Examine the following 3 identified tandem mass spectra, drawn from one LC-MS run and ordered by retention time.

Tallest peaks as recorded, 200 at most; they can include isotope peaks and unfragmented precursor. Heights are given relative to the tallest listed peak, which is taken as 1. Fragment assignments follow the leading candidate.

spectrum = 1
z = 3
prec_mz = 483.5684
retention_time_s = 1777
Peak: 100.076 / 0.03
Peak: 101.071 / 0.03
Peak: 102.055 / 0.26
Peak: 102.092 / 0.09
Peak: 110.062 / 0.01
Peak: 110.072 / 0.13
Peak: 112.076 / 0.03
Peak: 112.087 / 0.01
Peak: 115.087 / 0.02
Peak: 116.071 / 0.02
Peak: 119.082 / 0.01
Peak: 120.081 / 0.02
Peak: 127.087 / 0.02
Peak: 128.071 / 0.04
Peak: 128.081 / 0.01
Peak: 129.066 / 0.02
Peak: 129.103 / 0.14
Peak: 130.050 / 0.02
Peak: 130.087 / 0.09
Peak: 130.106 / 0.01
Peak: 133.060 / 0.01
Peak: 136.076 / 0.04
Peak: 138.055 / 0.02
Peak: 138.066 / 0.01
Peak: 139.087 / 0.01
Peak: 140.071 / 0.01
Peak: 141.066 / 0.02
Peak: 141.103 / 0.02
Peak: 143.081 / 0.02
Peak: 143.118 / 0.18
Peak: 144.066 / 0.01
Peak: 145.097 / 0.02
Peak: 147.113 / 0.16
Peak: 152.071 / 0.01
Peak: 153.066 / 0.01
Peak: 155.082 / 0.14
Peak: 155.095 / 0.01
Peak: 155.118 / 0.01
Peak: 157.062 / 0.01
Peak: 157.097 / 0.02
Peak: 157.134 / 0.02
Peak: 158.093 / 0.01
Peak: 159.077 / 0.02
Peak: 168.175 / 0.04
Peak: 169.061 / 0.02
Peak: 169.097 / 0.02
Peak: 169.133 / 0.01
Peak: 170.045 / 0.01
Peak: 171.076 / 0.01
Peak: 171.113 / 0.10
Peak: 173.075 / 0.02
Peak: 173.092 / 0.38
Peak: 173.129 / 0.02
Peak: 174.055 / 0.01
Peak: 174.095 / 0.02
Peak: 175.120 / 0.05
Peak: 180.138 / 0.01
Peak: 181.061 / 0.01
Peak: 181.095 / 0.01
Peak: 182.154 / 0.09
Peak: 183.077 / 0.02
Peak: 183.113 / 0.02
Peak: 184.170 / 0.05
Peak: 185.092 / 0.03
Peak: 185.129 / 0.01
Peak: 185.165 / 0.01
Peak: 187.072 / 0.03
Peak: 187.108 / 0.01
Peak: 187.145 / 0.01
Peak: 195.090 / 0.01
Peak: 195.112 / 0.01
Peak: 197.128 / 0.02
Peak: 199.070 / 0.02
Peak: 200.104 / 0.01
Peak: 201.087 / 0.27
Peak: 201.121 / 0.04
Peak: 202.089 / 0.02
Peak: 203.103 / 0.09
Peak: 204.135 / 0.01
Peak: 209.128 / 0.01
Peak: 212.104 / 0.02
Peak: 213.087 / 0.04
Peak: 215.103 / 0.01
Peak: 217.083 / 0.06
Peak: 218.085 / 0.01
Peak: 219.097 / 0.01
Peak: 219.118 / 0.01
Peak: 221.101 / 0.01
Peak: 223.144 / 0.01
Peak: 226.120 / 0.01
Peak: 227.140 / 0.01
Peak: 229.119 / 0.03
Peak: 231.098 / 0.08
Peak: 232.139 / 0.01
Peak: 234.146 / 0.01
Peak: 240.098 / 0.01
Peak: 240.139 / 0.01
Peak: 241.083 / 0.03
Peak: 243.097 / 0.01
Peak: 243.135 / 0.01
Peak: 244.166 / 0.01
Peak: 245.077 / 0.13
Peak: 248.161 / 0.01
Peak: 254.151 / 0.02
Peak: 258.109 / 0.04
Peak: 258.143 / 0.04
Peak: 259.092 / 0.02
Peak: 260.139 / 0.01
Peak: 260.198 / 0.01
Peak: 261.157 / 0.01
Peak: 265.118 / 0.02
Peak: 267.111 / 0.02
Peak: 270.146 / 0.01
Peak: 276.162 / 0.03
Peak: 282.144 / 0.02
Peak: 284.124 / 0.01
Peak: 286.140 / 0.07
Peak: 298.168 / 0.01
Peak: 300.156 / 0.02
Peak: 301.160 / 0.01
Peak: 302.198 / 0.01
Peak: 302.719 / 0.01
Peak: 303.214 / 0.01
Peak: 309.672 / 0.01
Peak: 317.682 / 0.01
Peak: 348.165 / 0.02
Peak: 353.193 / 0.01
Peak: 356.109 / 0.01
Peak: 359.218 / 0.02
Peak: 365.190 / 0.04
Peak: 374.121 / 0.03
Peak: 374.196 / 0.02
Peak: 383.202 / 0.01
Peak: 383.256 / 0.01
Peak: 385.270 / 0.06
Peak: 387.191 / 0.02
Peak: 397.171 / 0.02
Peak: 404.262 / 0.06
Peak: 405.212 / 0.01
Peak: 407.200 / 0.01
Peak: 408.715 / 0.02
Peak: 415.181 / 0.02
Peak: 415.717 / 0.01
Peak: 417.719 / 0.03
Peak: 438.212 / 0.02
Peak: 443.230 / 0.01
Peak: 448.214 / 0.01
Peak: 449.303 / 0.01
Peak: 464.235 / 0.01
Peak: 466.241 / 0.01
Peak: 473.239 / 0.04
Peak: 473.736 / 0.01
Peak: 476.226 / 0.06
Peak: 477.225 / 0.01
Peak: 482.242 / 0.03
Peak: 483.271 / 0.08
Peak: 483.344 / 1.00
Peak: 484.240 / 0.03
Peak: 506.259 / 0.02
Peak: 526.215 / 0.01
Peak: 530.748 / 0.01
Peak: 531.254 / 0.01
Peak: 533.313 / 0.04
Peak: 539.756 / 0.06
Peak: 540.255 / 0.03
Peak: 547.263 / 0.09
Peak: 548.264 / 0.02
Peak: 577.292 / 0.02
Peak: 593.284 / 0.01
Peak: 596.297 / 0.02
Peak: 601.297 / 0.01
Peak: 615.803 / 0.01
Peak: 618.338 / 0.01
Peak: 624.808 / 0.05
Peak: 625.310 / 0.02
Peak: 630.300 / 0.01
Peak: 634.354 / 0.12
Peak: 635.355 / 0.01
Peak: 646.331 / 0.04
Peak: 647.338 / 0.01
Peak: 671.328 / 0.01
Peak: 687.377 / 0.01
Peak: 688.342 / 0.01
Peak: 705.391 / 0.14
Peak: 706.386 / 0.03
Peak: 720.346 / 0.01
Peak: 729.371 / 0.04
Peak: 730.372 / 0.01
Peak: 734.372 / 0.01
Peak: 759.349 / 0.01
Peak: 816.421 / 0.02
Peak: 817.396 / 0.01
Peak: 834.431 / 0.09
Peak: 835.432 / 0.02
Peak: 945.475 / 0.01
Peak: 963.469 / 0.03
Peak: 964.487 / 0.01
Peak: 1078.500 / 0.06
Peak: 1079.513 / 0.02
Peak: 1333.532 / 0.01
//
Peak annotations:
147.113,y1 +K
303.214,y2 +R
404.262,y3 +T
634.354,y5 +TE
317.682,y5²⁺
705.391,y6 +A
834.431,y7 +E
417.719,y7²⁺
963.469,y8 +E
1078.500,y9 +D
539.756,y9²⁺
596.297,y10²⁺ +L
624.808,y11²⁺ +G
201.087,b2 +AE
258.109,b3 +G
129.103,y1-H2O
130.087,y1-NH3
687.377,y6-H2O
816.421,y7-H2O
408.715,y7-H2O²⁺
473.239,y8-H2O²⁺
530.748,y9-H2O²⁺
615.803,y11-H2O²⁺
183.077,b2-H2O
240.098,b3-H2O
173.092,a2
282.144,int EGL-H2O
286.140,int GLD
300.156,int EGL
356.109,int DEE-H2O
374.121,int DEE
415.181,int EGLD
102.055,imm. E
112.087,imm. R-NH3
130.106,y1-H2O 13C
174.095,a2 13C
202.089,b2 13C
531.254,y9-H2O²⁺ 13C
540.255,y9²⁺ 13C
625.310,y11²⁺ 13C
635.355,y5 13C
835.432,y7 13C
1079.513,y9 13C
Likeliest peptide: AEGLDEEATETRK
Estimated confidence: almost certain, 99%
Other candidates: none
Error: +3.0 ppm | Species: Caenorhabditis elegans | Measured neutral mass: 1447.683 Da

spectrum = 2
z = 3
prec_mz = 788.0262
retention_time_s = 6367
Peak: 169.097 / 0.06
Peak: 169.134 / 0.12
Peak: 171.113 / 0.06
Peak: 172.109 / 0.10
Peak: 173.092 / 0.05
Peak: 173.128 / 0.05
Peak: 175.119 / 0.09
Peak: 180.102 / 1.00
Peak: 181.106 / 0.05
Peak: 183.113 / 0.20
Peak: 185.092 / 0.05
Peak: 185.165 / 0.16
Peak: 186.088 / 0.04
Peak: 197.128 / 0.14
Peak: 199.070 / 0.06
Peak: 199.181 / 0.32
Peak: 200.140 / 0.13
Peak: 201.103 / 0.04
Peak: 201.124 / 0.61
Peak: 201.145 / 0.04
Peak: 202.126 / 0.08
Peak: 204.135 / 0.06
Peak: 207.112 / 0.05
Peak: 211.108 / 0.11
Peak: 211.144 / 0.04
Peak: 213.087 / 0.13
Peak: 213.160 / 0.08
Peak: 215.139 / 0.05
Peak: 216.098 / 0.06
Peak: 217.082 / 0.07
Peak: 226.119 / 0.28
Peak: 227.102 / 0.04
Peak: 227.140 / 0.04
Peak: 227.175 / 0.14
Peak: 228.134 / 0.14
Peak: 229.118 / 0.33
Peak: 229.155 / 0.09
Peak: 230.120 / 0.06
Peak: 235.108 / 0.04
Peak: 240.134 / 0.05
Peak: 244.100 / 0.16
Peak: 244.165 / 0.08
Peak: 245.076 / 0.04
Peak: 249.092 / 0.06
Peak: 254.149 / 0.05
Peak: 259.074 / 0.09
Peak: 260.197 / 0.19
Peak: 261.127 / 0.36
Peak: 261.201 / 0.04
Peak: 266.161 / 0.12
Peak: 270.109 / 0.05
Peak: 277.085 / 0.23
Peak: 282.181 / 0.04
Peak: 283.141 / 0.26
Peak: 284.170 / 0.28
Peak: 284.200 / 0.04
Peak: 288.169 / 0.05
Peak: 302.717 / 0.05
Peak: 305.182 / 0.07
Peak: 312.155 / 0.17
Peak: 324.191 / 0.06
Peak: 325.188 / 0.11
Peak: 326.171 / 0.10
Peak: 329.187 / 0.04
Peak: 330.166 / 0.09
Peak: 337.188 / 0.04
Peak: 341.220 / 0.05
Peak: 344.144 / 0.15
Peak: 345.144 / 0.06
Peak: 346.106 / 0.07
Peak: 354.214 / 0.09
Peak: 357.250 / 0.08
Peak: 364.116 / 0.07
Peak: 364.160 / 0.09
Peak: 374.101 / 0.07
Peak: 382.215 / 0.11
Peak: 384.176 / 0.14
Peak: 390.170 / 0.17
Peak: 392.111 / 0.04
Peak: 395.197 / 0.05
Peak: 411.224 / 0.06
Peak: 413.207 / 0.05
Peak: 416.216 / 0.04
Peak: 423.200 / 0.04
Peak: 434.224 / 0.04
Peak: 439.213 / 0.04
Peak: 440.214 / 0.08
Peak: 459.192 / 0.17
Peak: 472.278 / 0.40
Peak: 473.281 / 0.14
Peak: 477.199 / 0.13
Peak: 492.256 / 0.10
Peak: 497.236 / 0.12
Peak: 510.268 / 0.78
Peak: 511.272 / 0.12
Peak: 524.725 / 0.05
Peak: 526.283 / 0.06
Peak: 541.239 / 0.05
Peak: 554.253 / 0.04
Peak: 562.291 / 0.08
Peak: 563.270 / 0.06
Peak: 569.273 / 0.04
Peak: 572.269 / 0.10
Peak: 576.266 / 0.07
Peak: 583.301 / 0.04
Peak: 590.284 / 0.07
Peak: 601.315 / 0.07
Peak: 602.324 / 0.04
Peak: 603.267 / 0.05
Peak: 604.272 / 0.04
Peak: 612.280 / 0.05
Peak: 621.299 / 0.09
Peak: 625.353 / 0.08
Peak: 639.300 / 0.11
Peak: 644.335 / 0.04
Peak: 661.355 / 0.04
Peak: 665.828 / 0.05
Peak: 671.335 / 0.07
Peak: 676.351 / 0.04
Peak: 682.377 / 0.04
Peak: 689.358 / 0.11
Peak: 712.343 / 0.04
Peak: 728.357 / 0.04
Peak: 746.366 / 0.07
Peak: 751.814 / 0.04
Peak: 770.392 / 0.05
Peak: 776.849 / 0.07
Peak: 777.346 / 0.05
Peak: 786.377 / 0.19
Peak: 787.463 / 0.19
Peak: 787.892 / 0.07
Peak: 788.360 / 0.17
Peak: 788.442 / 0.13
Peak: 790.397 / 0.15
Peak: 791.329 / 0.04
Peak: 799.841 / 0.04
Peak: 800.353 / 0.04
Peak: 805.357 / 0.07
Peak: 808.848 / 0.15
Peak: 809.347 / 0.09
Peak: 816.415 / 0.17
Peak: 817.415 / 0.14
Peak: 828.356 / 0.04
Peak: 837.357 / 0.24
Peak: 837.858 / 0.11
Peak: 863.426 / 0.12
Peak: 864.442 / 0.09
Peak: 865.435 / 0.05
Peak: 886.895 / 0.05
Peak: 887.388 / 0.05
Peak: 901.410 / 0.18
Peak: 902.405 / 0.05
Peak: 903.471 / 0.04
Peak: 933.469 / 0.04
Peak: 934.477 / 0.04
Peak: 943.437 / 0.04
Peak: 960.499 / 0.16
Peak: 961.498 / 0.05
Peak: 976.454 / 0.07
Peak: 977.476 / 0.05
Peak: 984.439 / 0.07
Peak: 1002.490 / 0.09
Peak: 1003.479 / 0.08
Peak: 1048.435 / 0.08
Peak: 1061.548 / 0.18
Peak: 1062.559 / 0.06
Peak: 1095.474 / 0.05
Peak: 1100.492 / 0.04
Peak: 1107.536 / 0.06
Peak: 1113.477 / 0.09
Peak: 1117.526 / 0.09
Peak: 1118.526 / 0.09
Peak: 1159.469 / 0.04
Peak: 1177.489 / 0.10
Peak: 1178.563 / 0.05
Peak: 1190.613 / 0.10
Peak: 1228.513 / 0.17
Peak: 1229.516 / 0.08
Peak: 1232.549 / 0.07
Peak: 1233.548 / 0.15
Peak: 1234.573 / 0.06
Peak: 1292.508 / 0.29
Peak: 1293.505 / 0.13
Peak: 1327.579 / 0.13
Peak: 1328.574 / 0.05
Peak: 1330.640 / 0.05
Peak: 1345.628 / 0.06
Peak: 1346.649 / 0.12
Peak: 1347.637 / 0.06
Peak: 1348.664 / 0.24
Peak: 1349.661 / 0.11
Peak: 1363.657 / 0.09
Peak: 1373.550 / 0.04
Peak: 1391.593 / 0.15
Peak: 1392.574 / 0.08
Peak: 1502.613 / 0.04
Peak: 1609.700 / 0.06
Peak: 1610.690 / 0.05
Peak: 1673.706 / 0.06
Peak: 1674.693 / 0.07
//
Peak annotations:
284.170,y2 +HK
413.207,y3 +E
207.112,y3²⁺
510.268,y4 +P
639.300,y5 +E
786.377,y6 +F
901.410,y7 +D
1048.435,y8 +M(ox)
524.725,y8²⁺
1177.489,y9 +E
1292.508,y10 +D
1391.593,y11 +V
808.848,y13²⁺ +PQ
1673.706,y14 +G
837.357,y14²⁺
886.895,y15²⁺ +V
943.437,y16²⁺ +L
261.127,b2 +LM(ox)
390.170,b3 +E
477.199,b4 +S
590.284,b5 +L
689.358,b6 +V
746.366,b7 +G
266.161,y2-H2O
395.197,y3-H2O
492.256,y4-H2O
621.299,y5-H2O
984.439,y8-CH4SO
1113.477,y9-CH4SO
1159.469,y9-H2O
1228.513,y10-CH4SO
1327.579,y11-CH4SO
1373.550,y11-H2O
1502.613,y12-NH3
751.814,y12-NH3²⁺
776.849,y13-CH4SO²⁺
799.841,y13-H2O²⁺
805.357,y14-CH4SO²⁺
828.356,y14-H2O²⁺
197.128,b2-CH4SO
326.171,b3-CH4SO
459.192,b4-H2O
526.283,b5-CH4SO
572.269,b5-H2O
625.353,b6-CH4SO
671.335,b6-H2O
682.377,b7-CH4SO
728.357,b7-H2O
562.291,a5
661.355,a6
254.149,int VGP
283.141,int GPQ
312.155,int ESL-H2O
325.188,int PQV
330.166,int ESL
344.144,int VDE
346.106,int M(ox)ES-H2O
364.116,int M(ox)ES
364.160,int PEH
374.101,int DEM(ox)-H2O
392.111,int DEM(ox)
440.214,int PQVD
345.144,int VDE 13C
511.272,y4 13C
777.346,y13-CH4SO²⁺ 13C
809.347,y13²⁺ 13C
837.858,y14²⁺ 13C
902.405,y7 13C
1229.516,y10-CH4SO 13C
1293.505,y10 13C
1328.574,y11-CH4SO 13C
Likeliest peptide: LM(ox)ESLVGPQVDEM(ox)DFEPEHK
Estimated confidence: almost certain, 99%
Other candidates: none
Error: +2.7 ppm | Species: Caenorhabditis elegans | Measured neutral mass: 2361.057 Da
Further peaks fit a co-eluting peptide: ILGTETGINLEETGK [z=2] - y2 204.135, b2 227.175, y3 305.182, y4 434.224, y5 563.270, y6 676.351, y7 790.397, y8 903.471, y9 960.499, y10 1061.548, y13 1348.664

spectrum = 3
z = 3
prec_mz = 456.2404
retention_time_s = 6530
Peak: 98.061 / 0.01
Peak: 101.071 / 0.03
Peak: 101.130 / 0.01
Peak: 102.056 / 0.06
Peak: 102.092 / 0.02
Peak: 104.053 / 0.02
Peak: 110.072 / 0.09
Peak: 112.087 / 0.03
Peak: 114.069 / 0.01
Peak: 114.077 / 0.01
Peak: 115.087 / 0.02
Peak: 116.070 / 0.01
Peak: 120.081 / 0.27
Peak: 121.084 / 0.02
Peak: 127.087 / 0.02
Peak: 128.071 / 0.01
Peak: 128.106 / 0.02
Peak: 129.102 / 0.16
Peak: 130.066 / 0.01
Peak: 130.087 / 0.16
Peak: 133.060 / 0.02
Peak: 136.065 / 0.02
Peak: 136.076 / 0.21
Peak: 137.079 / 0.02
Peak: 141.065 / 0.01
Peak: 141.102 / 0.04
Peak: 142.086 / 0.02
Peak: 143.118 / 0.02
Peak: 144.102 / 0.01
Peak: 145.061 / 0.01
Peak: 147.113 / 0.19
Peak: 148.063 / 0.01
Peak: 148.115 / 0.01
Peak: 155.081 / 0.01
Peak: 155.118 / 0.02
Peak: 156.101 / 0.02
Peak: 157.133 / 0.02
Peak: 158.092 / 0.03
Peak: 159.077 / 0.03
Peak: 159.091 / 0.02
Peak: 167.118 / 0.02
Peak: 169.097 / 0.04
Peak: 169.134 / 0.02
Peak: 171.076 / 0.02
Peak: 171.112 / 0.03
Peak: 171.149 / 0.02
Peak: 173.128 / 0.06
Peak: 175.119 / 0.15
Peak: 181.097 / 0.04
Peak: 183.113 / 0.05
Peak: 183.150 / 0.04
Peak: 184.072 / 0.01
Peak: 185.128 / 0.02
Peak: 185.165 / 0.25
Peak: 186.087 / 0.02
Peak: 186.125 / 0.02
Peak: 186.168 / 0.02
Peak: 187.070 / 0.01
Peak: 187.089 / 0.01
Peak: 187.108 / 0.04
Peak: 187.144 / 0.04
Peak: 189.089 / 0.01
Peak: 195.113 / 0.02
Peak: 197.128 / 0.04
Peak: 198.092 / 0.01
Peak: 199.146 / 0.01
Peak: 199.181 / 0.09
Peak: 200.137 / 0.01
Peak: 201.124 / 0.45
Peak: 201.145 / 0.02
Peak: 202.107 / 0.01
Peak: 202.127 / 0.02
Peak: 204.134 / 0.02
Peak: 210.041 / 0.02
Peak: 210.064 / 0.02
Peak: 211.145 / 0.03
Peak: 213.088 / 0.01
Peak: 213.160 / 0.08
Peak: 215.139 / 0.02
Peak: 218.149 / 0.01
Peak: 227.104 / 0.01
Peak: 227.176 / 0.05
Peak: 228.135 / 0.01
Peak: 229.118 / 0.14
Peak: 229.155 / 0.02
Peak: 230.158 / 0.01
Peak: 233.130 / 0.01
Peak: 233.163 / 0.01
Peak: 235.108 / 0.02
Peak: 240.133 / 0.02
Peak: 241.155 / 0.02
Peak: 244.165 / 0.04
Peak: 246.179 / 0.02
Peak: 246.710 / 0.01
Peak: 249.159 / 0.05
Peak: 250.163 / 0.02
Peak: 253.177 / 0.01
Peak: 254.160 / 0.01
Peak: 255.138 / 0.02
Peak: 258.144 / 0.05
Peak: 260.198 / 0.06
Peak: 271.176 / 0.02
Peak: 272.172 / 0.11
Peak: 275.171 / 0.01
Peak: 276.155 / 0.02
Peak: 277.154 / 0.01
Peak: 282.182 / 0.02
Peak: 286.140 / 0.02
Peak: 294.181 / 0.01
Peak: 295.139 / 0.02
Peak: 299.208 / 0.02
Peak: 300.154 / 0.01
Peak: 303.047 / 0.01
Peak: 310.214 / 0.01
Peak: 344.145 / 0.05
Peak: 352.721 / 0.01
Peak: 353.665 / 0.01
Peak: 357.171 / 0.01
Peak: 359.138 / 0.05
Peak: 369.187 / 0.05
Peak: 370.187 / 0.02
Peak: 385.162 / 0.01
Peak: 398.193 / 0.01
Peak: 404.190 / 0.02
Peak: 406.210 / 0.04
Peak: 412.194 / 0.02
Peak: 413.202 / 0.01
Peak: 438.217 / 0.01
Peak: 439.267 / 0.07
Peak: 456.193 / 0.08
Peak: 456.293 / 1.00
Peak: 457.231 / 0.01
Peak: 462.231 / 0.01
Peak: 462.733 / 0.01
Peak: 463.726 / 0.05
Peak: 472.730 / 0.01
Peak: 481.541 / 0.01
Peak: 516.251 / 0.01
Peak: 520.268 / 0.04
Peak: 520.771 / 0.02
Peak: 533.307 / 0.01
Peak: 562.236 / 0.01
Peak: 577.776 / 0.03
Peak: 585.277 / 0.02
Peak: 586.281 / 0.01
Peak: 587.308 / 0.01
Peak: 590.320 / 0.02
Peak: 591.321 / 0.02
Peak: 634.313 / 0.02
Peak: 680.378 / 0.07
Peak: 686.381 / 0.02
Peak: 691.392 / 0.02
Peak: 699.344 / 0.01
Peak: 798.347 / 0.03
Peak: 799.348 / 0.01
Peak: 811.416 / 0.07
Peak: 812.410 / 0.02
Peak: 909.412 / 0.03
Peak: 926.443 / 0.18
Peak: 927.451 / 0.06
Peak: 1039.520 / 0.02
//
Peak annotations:
147.113,y1 +K
276.155,y2 +E
533.307,y4 +RT
680.378,y5 +F
811.416,y6 +M
406.210,y6²⁺
926.443,y7 +D
463.726,y7²⁺
1039.520,y8 +I
520.268,y8²⁺
577.776,y9²⁺ +D
634.313,y10²⁺ +L
213.160,b2 +VL
129.102,y1-H2O
130.087,y1-NH3
258.144,y2-H2O
130.066,y2-NH3²⁺
909.412,y7-NH3
185.165,a2
344.145,int DID
457.231,int LDID
102.056,imm. E
104.053,imm. M
112.087,imm. R-NH3
120.081,imm. F
121.084,imm. F 13C
148.115,y1 13C
186.168,a2 13C
520.771,y8²⁺ 13C
927.451,y7 13C
Likeliest peptide: VLDIDMFRTEK
Estimated confidence: almost certain, 99%
Other candidates: none
Error: +2.3 ppm | Species: Caenorhabditis elegans | Measured neutral mass: 1365.699 Da

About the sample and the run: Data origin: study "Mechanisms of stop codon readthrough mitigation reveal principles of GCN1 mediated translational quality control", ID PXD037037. The study covers Caenorhabditis elegans and Homo sapiens. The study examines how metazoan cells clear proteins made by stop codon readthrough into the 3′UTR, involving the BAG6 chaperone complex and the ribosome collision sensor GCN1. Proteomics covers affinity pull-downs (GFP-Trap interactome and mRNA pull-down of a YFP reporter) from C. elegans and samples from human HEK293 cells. Worm lysates were used for GFP-Trap or UV-crosslinked biotinylated-probe mRNA pull-down. Bound proteins were digested on-bead with the iST kit (trypsin) and measured label-free on a Q Exactive HF. The digesting enzyme was trypsin. Note that the data were acquired on Q Exactive HF with HCD fragmentation.